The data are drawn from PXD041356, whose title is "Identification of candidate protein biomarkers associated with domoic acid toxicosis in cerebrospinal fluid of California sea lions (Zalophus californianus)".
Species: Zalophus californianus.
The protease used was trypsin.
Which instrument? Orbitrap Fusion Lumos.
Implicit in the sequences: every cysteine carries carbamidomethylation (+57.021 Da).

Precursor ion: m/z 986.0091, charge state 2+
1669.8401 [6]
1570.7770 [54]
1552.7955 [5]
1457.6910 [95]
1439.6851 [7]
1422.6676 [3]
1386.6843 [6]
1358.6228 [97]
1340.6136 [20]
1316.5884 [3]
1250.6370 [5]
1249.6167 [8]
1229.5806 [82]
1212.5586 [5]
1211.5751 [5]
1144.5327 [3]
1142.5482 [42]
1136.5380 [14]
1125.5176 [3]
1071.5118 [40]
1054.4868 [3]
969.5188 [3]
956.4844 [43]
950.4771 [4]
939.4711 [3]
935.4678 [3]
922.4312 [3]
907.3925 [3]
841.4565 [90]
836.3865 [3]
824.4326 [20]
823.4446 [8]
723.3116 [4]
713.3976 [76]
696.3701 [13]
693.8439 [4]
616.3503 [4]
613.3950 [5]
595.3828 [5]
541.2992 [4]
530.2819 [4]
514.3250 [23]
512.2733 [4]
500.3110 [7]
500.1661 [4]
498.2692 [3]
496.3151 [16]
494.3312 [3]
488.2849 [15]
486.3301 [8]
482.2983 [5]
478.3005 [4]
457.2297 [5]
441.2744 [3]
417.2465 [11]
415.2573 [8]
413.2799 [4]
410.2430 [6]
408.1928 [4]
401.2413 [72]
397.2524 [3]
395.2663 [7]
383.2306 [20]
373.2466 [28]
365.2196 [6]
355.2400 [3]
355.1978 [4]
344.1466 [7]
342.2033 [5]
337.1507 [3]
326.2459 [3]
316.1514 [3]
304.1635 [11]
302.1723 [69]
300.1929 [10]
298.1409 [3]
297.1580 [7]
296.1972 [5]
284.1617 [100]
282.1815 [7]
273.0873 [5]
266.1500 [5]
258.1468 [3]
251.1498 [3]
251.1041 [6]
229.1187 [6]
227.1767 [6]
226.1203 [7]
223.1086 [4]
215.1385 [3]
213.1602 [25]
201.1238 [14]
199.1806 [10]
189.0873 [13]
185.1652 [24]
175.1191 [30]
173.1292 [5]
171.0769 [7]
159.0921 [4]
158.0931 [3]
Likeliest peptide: TSLVIVESADDQPQALER
Estimated probability: 99%
Modified residues: none; Molecular formula: C83H139N23O32; Calculated mass: 1969.9956 Da; Error: +4.1 ppm; Matched intensity: 85%; Cleavages seen: 15 of 17; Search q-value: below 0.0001; Protein: Ankyrin-2 isoform X1 (ANK2, A0A6P9FIP4); Neutral mass: 1970.004 Da; Residues whose order the peaks leave open: T1-S2, P13-Q14
Peak annotations: [(158.0931, "y1-NH3+"), (171.0769, "b2-H2O+"), (173.1292, "int SL-CO"), (175.1191, "y1+"), (185.1652, "int LV-CO"), (189.0873, "b2+"), (201.1238, "int SL"), (213.1602, "int LV"), (226.1203, "int QP"), (229.1187, "int VE"), (282.1815, "int SLV-H2O"), (284.1617, "b3-H2O+"), (297.1580, "int PQA"), (298.1409, "int VES-H2O"), (300.1929, "int SLV"), (302.1723, "b3+"), (304.1635, "y2+"), (316.1514, "int VES"), (326.2459, "int LVI"), (342.2033, "int IVE"), (373.2466, "a4+"), (383.2306, "b4-H2O+"), (401.2413, "b4+"), (410.2430, "int PQAL"), (413.2799, "int SLVI"), (417.2465, "y3+"), (441.2744, "int VIVE"), (486.3301, "a5+"), (488.2849, "y4+"), (496.3151, "b5-H2O+"), (514.3250, "b5+"), (595.3828, "b6-H2O+"), (613.3950, "b6+"), (696.3701, "y6-NH3+"), (713.3976, "y6+"), (823.4446, "y7-H2O+"), (824.4326, "y7-NH3+"), (841.4565, "y7+"), (956.4844, "y8+"), (1054.4868, "y9-NH3+"), (1071.5118, "y9+"), (1125.5176, "y10-NH3+"), (1142.5482, "y10+"), (1211.5751, "y11-H2O+"), (1212.5586, "y11-NH3+"), (1229.5806, "y11+"), (1340.6136, "y12-H2O+"), (1358.6228, "y12+"), (1439.6851, "y13-H2O+"), (1457.6910, "y13+"), (1570.7770, "y14+"), (1669.8401, "y15+")]